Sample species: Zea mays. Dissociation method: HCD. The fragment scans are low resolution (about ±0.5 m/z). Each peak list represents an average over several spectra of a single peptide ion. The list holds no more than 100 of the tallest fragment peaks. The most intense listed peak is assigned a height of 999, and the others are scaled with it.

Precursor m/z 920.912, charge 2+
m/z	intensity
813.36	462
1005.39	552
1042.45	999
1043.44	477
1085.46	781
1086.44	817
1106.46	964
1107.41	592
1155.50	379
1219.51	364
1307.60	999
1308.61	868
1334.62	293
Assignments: y8 at 1005.39, y9 at 1106.46, y10 at 1219.51, y11 at 1334.62, y9 isotope at 1107.41
Interpretation: SFGTNDLTQM(ox)TFGYSR (90%)
Modifications: oxidation on M10; Elemental formula: C79H117N21O28S; Bond coverage: 4 of 15; Residues whose order the peaks leave open: S1-N5, Q9-R16